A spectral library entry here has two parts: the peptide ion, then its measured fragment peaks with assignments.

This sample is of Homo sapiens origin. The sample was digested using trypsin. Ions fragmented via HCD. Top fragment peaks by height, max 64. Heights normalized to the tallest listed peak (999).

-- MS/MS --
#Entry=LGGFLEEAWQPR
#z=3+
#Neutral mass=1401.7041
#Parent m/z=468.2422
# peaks
120.081 = 251 = imm(F); 130.050 = 51; 130.065 = 61; 132.081 = 86; 158.093 = 33 = y1-NH3; 159.092 = 452 = imm(W); 170.061 = 103; 171.113 = 70 = b2
175.120 = 208 = y1; 177.103 = 44; 187.087 = 106; 191.614 = 33; 204.113 = 34; 215.140 = 43 = int LE-CO; 228.135 = 108 = b3; 230.129 = 45 = int AW-CO
233.165 = 45; 234.124 = 43; 241.083 = 78 = int EE-H2O; 243.134 = 84 = int LE; 255.146 = 204 = y2-NH3; 258.125 = 79 = int AW; 259.093 = 52 = int EE; 262.119 = 187 = int GGF
272.172 = 639 = y2; 276.632 = 66; 285.145 = 44 = y4-NH3(2+); 293.660 = 52 = y4(2+); 298.120 = 67; 315.145 = 60 = int WQ; 330.183 = 83; 347.209 = 375 = a4
365.194 = 39; 366.178 = 37; 369.156 = 39; 372.177 = 48 = int LEE; 375.204 = 275 = b4; 382.220 = 81 = y3-H2O; 383.204 = 158 = y3-NH3; 386.183 = 33 = int AWQ
400.231 = 472 = y3; 415.273 = 52; 443.267 = 58; 458.239 = 46; 459.230 = 47; 460.293 = 129 = a5; 476.252 = 46; 486.235 = 86
488.289 = 56 = b5; 504.248 = 87; 572.311 = 39; 586.311 = 999 = y4; 589.335 = 39 = a6; 599.323 = 38 = b6-H2O; 615.283 = 40; 617.331 = 71 = b6
633.291 = 32; 657.349 = 518 = y5; 746.373 = 51 = b7; 768.380 = 82 = y6-H2O; 786.391 = 378 = y6; 879.414 = 36; 897.421 = 49 = y7-H2O; 915.432 = 84 = y7
Chance of being right: 99%

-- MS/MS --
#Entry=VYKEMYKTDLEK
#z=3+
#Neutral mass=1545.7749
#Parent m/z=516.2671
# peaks
101.071 = 29; 102.055 = 98 = imm(E); 110.072 = 138; 120.081 = 58; 129.066 = 46; 129.102 = 999 = y1-H2O; 130.086 = 207 = y1-NH3; 133.043 = 53
134.060 = 50; 136.076 = 693 = imm(Y); 143.118 = 45; 147.113 = 194 = y1; 158.092 = 41; 162.055 = 80; 175.119 = 137; 195.113 = 34
197.128 = 56; 201.123 = 42; 235.144 = 262 = a2; 239.089 = 157; 240.134 = 90; 243.133 = 30; 247.145 = 46; 258.145 = 84 = y2-H2O
276.156 = 51 = y2; 292.165 = 103; 301.141 = 40; 304.161 = 31; 333.188 = 44; 361.183 = 40; 370.221 = 38; 370.883 = 43
389.239 = 84 = y3; 421.208 = 56 = int YKE; 434.786 = 60; 448.215 = 48; 457.806 = 67; 462.783 = 34; 476.211 = 37; 480.806 = 34
483.304 = 49; 488.282 = 62; 497.787 = 41; 499.787 = 36; 504.268 = 50 = y4; 552.249 = 31 = int YKEM; 561.295 = 30; 563.294 = 43
569.774 = 33 = y9-H2O(2+); 587.304 = 32 = y5-H2O; 605.314 = 125 = y5; 617.323 = 33; 634.289 = 40 = b5-NH3; 642.829 = 51 = y10(2+); 686.312 = 31; 724.855 = 30
733.410 = 70 = y6; 745.386 = 79; 746.378 = 46; 896.468 = 61 = y7; 897.456 = 31; 1027.515 = 69 = y8; 1138.539 = 38 = y9-H2O; 1156.558 = 69 = y9
Chance of being right: 99%

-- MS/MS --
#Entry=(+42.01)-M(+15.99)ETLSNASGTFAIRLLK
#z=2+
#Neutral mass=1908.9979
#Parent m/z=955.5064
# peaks
107.212 = 65; 129.102 = 68 = y1-H2O; 136.075 = 454; 147.112 = 172 = y1; 153.877 = 63; 175.119 = 65; 190.053 = 628 = b1; 251.105 = 65
255.099 = 70 = b2-CH4SO; 279.098 = 103; 310.177 = 143; 310.529 = 68; 319.094 = 238 = b2; 336.120 = 158; 338.135 = 104; 339.453 = 64
373.648 = 62; 381.463 = 58; 402.133 = 430 = b3-H2O; 415.817 = 60; 420.141 = 586 = b3; 507.225 = 60; 515.218 = 243 = b4-H2O; 529.388 = 83 = y4
533.235 = 165 = b4; 601.956 = 69; 620.260 = 130 = b5; 648.891 = 67; 689.406 = 71 = y13(2+); 745.954 = 166; 758.125 = 63; 796.465 = 268 = y15(2+)
805.361 = 214; 845.206 = 58; 851.989 = 104 = y16-H2O(2+); 859.096 = 68; 861.019 = 81; 872.543 = 61; 894.465 = 219; 914.505 = 64
915.022 = 119; 921.268 = 61; 922.985 = 99; 923.504 = 954 = precursor-CH4SO(2+); 924.037 = 126; 930.132 = 71; 946.532 = 114; 976.127 = 65
1000.062 = 110; 1000.573 = 170; 1018.642 = 257 = y9; 1105.668 = 478 = y10; 1176.706 = 359 = y11; 1220.308 = 65; 1273.788 = 94; 1290.814 = 449
1360.815 = 133; 1377.784 = 999 = y13; 1378.860 = 188; 1490.954 = 221; 1591.976 = 156; 1689.952 = 103; 1690.984 = 85; 1750.196 = 66
Chance of being right: 99%